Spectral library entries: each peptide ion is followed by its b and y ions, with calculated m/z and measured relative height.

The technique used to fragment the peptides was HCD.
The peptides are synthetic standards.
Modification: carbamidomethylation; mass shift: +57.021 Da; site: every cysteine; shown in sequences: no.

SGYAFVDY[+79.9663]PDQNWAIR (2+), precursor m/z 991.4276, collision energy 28
175.119	17	y1
288.203	4	y2
308.124	42	b3
359.240	14	y3
379.161	33	b4
526.230	32	b5
545.319	8	y4
625.298	13	b6
659.362	9	y5
740.325	5	b7
787.421	23	y6
802.351	3	y12(2+)
983.355	4	b8
999.501	100	y8
1242.530	32	y9
1357.557	78	y10
1456.626	37	y11
1603.694	13	y12

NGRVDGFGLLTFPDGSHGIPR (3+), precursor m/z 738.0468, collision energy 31
175.119	7	y1
272.172	12	y2
290.172	5	y5(2+)
300.148	2	b6(2+)
328.173	1	b3
362.198	9	y7(2+)
385.256	2	y3
402.193	6	b8(2+)
419.712	4	y8(2+)
442.277	10	y4
458.735	9	b9(2+)
468.238	51	y9(2+)
515.277	4	b10(2+)
541.773	14	y10(2+)
542.268	17	b5
565.801	12	b11(2+)
579.336	6	y5
592.296	3	y11(2+)
599.290	3	b6
648.838	2	y12(2+)
666.368	3	y6
723.390	29	y7
746.358	7	b7
803.379	41	b8
838.417	12	y8
885.932	1	b17(2+)
914.442	2	b18(2+)
916.464	51	b9
935.469	100	y9
1029.548	13	b10
1082.538	16	y10
1130.595	12	b11
1183.585	16	y11
1277.664	8	b12
1296.670	3	y12
1489.743	2	b14

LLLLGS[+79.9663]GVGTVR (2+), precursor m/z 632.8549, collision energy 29
175.119	8	y1
227.175	100	b2
274.187	3	y2
340.259	53	b3
375.235	3	y3
432.257	24	y4
453.344	3	b4
463.229	11	y9(2+)
519.771	25	y10(2+)
531.325	4	y5
588.346	15	y6
755.345	9	y7
812.366	38	y8
925.450	43	y9
1038.534	29	y10

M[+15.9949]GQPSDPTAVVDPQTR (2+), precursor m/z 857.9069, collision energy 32
175.119	5	y1
205.064	12	b2
276.167	2	y2
333.123	51	b3
430.175	1	b4
501.278	100	y4
542.293	3	y10(2+)
616.305	10	y5
632.234	5	b6
691.849	8	y13(2+)
715.373	11	y6
814.442	10	y7
885.479	7	y8
901.372	1	b9
986.527	2	y9
1000.440	1	b10
1083.579	51	y10
1198.606	5	y11
1285.638	4	y12
1382.691	37	y13

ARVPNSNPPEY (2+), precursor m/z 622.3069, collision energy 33
182.081	6	y1
228.146	3	b2
327.214	5	b3
370.196	4	b7(2+)
408.177	17	y3
418.722	5	b8(2+)
467.249	2	b9(2+)
505.229	72	y4
531.770	1	b10(2+)
538.310	5	b5
625.342	7	b6
739.385	100	b7
836.437	4	b8
1062.533	6	b10

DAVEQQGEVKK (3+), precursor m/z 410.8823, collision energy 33
147.113	66	y1
187.071	100	b2
187.642	5	y3(2+)
275.208	43	y2
280.674	7	y5(2+)
286.140	16	b3
374.276	32	y3
408.732	11	y7(2+)
473.254	16	y8(2+)
503.319	5	y4
522.788	14	y9(2+)
560.340	68	y5
688.399	36	y6
816.457	25	y7
945.500	18	y8

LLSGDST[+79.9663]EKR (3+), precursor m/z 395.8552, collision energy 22
175.119	4	y1
227.175	17	b2
303.214	4	y2
408.168	2	y6(2+)
436.679	7	y7(2+)
480.195	100	y8(2+)
536.737	22	y9(2+)
700.303	1	y5

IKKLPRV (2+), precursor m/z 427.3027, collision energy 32
118.086	3	y1
242.186	4	b2
306.713	3	y5(2+)
370.281	3	b3
370.761	25	y6(2+)
371.240	13	y3
483.365	1	b4
484.324	29	y4
612.419	100	y5
740.514	15	y6

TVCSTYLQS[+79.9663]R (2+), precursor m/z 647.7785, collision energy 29
175.119	20	y1
201.123	100	b2
342.117	13	y2
361.154	48	b3
547.720	35	y8(2+)
583.260	44	y4
746.323	48	y5
847.371	55	y6
934.403	92	y7
1094.434	88	y8

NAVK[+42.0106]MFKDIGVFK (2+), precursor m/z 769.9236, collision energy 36
147.113	47	y1
186.087	100	b2
285.156	71	b3
294.181	89	y2
393.250	5	y3
450.271	36	y4
455.261	32	b4
563.355	50	y5
586.302	14	b5
627.849	24	y10(2+)
677.384	11	y11(2+)
678.382	28	y6
733.370	3	b6
806.477	24	y7
953.545	43	y8
976.492	17	b8
1084.586	48	y9
1089.576	3	b9
1146.598	13	b10
1254.692	33	y10
1353.760	9	y11

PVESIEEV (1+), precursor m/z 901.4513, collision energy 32
118.086	5	y1
197.128	66	b2
326.171	91	b3
376.171	5	y3
413.203	100	b4
526.287	12	b5
655.330	27	b6
784.372	12	b7

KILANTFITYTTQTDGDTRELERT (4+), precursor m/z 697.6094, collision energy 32
120.066	2	y1
242.186	5	b2
276.167	11	y2
321.203	5	b6(2+)
355.270	8	b3
394.737	6	b7(2+)
402.222	10	y6(2+)
405.209	2	y3
426.307	7	b4
451.279	2	b8(2+)
452.746	100	y7(2+)
501.803	12	b9(2+)
507.910	2	y13(3+)
510.259	2	y8(2+)
518.293	5	y4
538.770	77	y9(2+)
540.350	5	b5
596.284	30	y10(2+)
641.398	34	b6
646.807	60	y11(2+)
710.837	51	y12(2+)
761.361	83	y13(2+)
788.466	38	b7
811.884	85	y14(2+)
893.416	41	y15(2+)
901.551	18	b8
904.485	7	y7
943.940	51	y16(2+)
1000.482	11	y17(2+)
1002.598	11	b9
1076.533	3	y9
1165.662	3	b10